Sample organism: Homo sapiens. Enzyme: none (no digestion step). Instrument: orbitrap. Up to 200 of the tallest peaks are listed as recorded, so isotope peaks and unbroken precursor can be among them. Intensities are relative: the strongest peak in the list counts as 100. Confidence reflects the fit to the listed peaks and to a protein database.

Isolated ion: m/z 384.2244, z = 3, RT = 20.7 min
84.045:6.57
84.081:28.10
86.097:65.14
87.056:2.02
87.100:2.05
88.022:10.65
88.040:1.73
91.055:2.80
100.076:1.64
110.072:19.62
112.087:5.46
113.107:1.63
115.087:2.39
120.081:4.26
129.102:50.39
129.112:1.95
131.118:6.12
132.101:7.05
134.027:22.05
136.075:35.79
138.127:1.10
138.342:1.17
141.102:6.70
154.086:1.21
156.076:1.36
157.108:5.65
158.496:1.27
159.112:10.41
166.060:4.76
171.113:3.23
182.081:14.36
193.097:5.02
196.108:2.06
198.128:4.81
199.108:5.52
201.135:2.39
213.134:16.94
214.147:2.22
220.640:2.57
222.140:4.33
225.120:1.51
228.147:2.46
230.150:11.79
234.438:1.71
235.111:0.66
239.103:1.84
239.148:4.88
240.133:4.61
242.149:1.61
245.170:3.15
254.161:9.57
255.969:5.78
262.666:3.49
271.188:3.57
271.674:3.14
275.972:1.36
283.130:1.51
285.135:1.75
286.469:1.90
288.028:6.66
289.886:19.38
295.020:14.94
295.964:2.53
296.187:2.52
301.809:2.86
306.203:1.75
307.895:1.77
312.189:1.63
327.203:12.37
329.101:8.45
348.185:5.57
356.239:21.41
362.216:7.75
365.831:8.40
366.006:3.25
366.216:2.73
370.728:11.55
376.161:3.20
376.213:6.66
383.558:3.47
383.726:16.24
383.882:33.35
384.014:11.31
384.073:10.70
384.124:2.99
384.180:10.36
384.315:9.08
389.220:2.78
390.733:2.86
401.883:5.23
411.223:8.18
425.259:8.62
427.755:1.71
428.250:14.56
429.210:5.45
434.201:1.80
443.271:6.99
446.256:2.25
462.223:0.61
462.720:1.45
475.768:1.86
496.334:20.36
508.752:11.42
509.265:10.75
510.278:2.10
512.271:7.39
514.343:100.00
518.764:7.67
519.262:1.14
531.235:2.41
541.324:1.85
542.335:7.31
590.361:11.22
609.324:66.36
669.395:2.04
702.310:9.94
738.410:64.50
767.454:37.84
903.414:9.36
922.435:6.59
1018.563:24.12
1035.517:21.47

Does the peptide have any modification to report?
No, there is none to report.

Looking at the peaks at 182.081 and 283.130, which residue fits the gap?
The residue matching the gap of 101.049 is threonine (T), residue mass 101.048.

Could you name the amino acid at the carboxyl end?
It is tyrosine (Y).

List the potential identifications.
RAKSVPTKTY
P(correct): 99%
Could also be: n/a

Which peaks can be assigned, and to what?
  84.081 Imm-K-NH3
  112.087 Imm-R-NH3
  129.112 a1+
  136.075 Imm-Y
  182.081 y1+
  213.134 b4-H2O++
  222.140 b4++
  228.147 b2+
  262.666 b5-H2O++
  271.674 b5++
  283.130 y2+
  327.203 int PTK
  356.239 b3+
  362.216 b7-NH3++
  370.728 b7++
  411.223 y3+
  425.259 b4-H2O+
  428.250 int PTKT
  443.271 b4+
  512.271 y4+
  514.343 a5+
  542.335 b5+
  609.324 y5+

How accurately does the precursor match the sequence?
The error is +0.7 ppm, given a calculated m/z of 384.2241.

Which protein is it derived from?
Cyclin-dependent kinase 18 (CDK18, Q07002), residues 288 to 297 (shared; other genes: 1).

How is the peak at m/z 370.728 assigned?
The identity of the m/z 370.728 peak is b7++: the first 7 residues (RAKSVPT), charge 2+.

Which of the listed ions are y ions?
y1, y2, y3, y4 and y5.